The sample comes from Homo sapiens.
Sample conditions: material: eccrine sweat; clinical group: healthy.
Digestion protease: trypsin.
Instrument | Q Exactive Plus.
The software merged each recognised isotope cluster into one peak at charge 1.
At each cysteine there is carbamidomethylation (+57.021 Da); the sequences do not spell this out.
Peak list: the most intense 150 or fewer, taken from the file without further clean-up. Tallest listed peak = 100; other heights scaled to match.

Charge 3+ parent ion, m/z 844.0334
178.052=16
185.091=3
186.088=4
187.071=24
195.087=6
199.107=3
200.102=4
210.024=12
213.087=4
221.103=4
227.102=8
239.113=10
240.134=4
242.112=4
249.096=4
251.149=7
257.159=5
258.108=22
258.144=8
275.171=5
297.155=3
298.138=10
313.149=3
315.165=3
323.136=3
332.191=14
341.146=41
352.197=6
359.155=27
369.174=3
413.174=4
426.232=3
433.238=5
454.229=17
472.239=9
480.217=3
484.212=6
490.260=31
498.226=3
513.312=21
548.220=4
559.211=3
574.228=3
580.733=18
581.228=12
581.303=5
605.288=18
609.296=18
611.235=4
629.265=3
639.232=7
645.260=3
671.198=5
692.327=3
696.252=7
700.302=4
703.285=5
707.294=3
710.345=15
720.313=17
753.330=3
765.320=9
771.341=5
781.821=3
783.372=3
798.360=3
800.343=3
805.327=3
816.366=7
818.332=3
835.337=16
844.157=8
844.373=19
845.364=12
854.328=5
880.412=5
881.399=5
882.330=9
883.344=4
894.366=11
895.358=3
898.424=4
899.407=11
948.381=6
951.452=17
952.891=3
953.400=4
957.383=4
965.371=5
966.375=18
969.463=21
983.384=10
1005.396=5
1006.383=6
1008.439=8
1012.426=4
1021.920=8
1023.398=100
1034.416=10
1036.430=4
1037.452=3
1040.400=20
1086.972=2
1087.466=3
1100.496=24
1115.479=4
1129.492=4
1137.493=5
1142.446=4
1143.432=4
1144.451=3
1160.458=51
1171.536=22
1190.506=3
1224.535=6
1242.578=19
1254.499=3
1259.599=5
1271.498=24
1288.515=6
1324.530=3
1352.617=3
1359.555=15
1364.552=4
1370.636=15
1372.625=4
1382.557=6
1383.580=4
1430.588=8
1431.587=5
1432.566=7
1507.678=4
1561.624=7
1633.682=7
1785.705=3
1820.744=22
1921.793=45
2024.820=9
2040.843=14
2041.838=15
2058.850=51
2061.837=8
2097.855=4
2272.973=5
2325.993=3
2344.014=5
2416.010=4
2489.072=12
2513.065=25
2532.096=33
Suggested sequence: DAATLHTSTAMAAQHGMDDDGTGQK
Posterior probability: 99%
Alternatives: none close
Modifications: none
Molecular formula: C100H160N32O41S2
Theoretical neutral mass: 2529.0860 Da
Protein match: Gelsolin (GSN, P06396)
Location: 423-447
Taxon: Homo sapiens
Precursor neutral mass: 2529.078 Da
Cleavage: one end was not made by the enzyme
Residues whose order the peaks leave open: D1-A2, S8-T9, Q24-K25
Fragment assignments:
186.09,int. GQ
187.07,b2
195.09,int. HG
200.10,int. AQ
221.10,int. HT-H2O
239.11,int. HT
251.15,int. LH
257.16,y2-H2O
258.11,b3
258.14,y2-NH3
275.17,y2
315.17,y3-NH3
332.19,y3
341.15,b4-H2O
352.20,int. TLH
359.16,b4
433.24,y4
454.23,b5-H2O
472.24,b5
490.26,y5
580.73,y11^2
581.30,a6
605.29,y6
609.30,b6
692.33,b7-H2O
703.29,y7-NH3
707.29,y14-NH3^2
710.35,b7
720.31,y7
835.34,y8
880.41,b9-H2O
898.42,b9
951.45,b10-H2O
952.89,y19-NH3^2
953.40,y19-NH3^2+i
966.38,y9
969.46,b10
1005.40,y10-H2O
1006.38,y10-NH3
1023.40,y10
1100.50,b11
1142.45,y11-H2O
1143.43,y11-NH3
1160.46,y11
1171.54,b12
1242.58,b13
1271.50,y12-NH3
1288.52,y12
1352.62,b14-H2O
1359.56,y13
1370.64,b14
1430.59,y14
1431.59,y14+i
1507.68,b15
1561.62,y15
1820.74,y18
1921.79,y19
2040.84,b20
2041.84,b20+i
2058.85,y20
2097.86,b21
2272.97,y22
2325.99,y23-H2O
2344.01,y23